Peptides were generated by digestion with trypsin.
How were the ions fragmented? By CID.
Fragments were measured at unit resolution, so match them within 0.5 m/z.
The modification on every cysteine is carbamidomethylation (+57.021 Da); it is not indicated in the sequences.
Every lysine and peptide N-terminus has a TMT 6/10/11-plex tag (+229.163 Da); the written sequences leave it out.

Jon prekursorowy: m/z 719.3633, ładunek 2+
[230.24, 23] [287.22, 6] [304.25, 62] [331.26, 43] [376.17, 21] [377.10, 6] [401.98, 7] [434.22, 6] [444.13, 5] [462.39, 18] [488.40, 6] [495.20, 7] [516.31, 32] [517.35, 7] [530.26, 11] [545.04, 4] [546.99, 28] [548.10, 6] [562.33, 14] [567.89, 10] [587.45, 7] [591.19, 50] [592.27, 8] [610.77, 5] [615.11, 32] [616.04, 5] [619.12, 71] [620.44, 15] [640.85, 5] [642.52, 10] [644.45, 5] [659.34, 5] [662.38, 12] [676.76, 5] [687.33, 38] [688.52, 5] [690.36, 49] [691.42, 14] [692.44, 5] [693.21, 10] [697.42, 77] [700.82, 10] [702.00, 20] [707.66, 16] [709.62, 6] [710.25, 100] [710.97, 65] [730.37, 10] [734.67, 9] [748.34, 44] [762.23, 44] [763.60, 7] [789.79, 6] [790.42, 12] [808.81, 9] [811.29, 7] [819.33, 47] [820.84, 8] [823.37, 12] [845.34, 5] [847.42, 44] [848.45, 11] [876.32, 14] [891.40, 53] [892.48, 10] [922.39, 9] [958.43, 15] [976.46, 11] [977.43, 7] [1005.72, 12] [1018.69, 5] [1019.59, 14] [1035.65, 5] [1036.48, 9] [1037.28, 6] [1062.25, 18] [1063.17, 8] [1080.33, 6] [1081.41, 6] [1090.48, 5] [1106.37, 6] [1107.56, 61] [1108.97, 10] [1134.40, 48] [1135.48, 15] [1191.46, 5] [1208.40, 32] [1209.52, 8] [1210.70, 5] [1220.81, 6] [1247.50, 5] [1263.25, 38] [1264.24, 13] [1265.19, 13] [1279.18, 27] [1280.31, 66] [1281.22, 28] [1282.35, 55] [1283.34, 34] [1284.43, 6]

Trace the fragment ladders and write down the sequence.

The precursor's neutral mass is 1436.712 Da, given m/z 719.3633 and charge 2+.

y-ion ladder, read starting at the C-terminus, from H2O plus a proton (19.018):
y2 304.25: +285.23 = a gap consistent with E + R, or V + W
y4 546.99: +242.74 = a gap consistent with D + Q, or E + N, or G + W, or R + S
y6 823.37: +276.38 = a gap consistent with E + F, or E + M(+15.99), or L/I + Y
y7 922.39: +99.02 = V
y8 1036.48: +114.09 = N
y9 1107.56: +71.08 = A
Delta mass, final y ion to intact peptide (MH+): 330.16 = T with the terminal +229.16

Starting from a proton (1.007), the b series reads from the N-terminus:
b1 331.26: +330.25 = T with the terminal +229.16
b2 401.98: +70.72 = A
b3 516.31: +114.33 = N
b4 615.11: +98.80 = V
b5 762.23: +147.12 = F
b6 891.40: +129.17 = E
b8 1134.40: +243.00 = a gap consistent with D + Q, or E + N, or G + W, or R + S
Last b -> MH+ - H2O (whole peptide): 285.31 = a gap consistent with E + R, or V + W

Result: TANVFE{243.00}{285.23}, incomplete where a mass is shown.

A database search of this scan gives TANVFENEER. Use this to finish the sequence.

The gap of 243.00 is NE, calculated 243.086.
The gap of 285.23 is ER, calculated 285.144.
The whole peptide comes to 1436.710 Da, against 1436.712 measured.

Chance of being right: 0.99
Fragment assignments:
304.25	y2
331.26	b1
401.98	b2
516.31	b3
517.35	b3 isotope
546.99	y4
548.10	y4 isotope
615.11	b4
616.04	b4 isotope
710.25	precursor-H2O++
762.23	b5
823.37	y6
891.40	b6
892.48	b6 isotope
922.39	y7
1036.48	y8
1037.28	y8 isotope
1090.48	y9-NH3
1107.56	y9
1134.40	b8
1135.48	b8 isotope